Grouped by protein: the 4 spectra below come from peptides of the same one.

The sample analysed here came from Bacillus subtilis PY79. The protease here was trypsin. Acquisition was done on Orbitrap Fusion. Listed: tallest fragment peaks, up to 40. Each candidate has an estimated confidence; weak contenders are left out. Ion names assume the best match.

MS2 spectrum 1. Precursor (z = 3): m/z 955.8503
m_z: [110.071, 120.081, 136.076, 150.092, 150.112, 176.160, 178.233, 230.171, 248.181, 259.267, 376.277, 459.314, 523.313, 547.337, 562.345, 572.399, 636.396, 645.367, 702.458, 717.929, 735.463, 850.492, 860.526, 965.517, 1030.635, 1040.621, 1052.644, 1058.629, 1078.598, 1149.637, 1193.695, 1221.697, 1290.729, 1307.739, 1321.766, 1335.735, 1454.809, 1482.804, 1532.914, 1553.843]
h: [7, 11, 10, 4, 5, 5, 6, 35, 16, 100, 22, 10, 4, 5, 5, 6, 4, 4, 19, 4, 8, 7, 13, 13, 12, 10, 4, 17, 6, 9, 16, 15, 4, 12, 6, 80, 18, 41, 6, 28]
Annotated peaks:
376.277: y1 +K[+229.1629]
523.313: y2 +M[+15.9949]
636.396: y3 +L
702.458: b2 +[+229.1629]-K[+229.1629]D
860.526: b4 +GT
1058.629: b6 +PT
1221.697: b7 +Y
1335.735: b8 +N
1482.804: b9 +F
1553.843: b10 +A
459.314: y2-CH4SO
572.399: y3-CH4SO
735.463: y4-CH4SO
850.492: y5-CH4SO
965.517: y6-CH4SO
1078.598: y7-CH4SO
1149.637: y8-CH4SO
1040.621: b6-H2O
1030.635: a6
1193.695: a7
1307.739: a8
1454.809: a9
120.081: immonium F
136.076: immonium Y
230.171: intact tag
Possible sequences:
#1 [+229.1629]-K[+229.1629]DGTPTYNFAVAIDDYLM[+15.9949]K[+229.1629] | firm

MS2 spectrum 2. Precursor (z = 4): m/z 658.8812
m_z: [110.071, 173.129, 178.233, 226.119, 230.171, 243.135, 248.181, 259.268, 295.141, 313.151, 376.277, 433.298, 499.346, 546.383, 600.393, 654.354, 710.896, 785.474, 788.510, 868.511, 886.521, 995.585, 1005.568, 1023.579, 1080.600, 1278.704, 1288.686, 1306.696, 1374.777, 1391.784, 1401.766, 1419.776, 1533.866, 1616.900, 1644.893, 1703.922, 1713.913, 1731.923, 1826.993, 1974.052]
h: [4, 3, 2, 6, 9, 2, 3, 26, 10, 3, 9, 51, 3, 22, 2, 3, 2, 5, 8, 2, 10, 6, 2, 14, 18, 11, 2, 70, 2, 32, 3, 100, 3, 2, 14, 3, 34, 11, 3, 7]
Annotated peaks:
376.277: y1 +K[+229.1629]
433.298: y2 +G
546.383: y3 +I
788.510: y5 +EL
499.346: b3 +[+229.1629]-VAV
600.393: b4 +T
785.474: b6 +GQ
886.521: b7 +T
1023.579: b8 +H
1080.600: b9 +G
1306.696: b11 +PE
1419.776: b12 +L
1644.893: b14 +PQ
1731.923: b15 +S
1974.052: b17 +IE
868.511: b7-H2O
1005.568: b8-H2O
1288.686: b11-H2O
1401.766: b12-H2O
1713.913: b15-H2O
1826.993: b16-H2O
995.585: a8
1278.704: a11
1391.784: a12
1616.900: a14
1703.922: a15
226.119: internal PQ
243.135: internal EL
295.141: internal PQS-H2O
313.151: internal PQS
110.071: immonium H
230.171: intact tag
Possible sequences:
#1 [+229.1629]-VAVTGQTHGPELPQSIELIGK[+229.1629] | firm

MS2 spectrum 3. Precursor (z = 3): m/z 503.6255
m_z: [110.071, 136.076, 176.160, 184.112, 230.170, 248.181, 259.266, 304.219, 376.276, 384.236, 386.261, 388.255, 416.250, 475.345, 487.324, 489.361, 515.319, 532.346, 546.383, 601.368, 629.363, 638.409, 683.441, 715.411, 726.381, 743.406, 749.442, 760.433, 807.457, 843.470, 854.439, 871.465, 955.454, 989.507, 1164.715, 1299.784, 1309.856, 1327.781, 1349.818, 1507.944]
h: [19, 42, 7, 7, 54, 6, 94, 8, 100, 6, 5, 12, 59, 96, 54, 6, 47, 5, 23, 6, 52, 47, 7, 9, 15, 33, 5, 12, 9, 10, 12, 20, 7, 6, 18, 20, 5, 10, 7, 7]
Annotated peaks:
376.276: y1 +K[+229.1629]
475.345: y2 +V
638.409: y3 +Y
416.250: b1 +[+229.1629]-W
515.319: b2 +V
629.363: b3 +N
743.406: b4 +N
871.465: b5 +Q
749.442: y4-NH3
726.381: b4-NH3
854.439: b5-NH3
388.255: a1
487.324: a2
601.368: a3
715.411: a4
843.470: a5
136.076: immonium Y
230.170: intact tag
Possible sequences:
#1 [+229.1629]-WVNNQYVK[+229.1629] | firm

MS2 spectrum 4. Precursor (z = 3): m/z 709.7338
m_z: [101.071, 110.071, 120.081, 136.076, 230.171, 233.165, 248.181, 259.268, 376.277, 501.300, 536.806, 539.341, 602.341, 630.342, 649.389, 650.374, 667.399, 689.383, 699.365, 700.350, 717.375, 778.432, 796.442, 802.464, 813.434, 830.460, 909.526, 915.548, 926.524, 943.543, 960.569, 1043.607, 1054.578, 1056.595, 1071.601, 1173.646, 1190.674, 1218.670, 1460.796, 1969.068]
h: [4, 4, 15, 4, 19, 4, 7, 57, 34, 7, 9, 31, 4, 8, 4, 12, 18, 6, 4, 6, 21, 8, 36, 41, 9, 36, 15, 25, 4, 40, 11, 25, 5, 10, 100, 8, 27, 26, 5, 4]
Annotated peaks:
376.277: y1 +K[+229.1629]
539.341: y2 +Y
667.399: y3 +Q
796.442: y4 +E
909.526: y5 +I
1056.595: y6 +F
501.300: b2 +[+229.1629]-RD
630.342: b3 +E
717.375: b4 +S
830.460: b5 +I
943.543: b6 +I
1071.601: b7 +Q
1218.670: b8 +F
1460.796: b10 +IE
649.389: y3-H2O
650.374: y3-NH3
778.432: y4-H2O
699.365: b4-H2O
700.350: b4-NH3
813.434: b5-NH3
926.524: b6-NH3
1054.578: b7-NH3
689.383: a4
802.464: a5
915.548: a6
1043.607: a7
1190.674: a8
101.071: immonium Q
120.081: immonium F
136.076: immonium Y
230.171: intact tag
Possible sequences:
#1 [+229.1629]-RDESIIQFIEQYK[+229.1629] | firm

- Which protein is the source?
  Glutamate--tRNA ligase (gltX, P22250).

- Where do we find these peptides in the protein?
  KDGTPTYNFAVAIDDYLMK (190-208), RDESIIQFIEQYK (256-268), WVNNQYVK (323-330), VAVTGQTHGPELPQSIELIGK (453-473).

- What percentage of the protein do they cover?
  The peptides include 61 of the 483 residues of the protein (13%).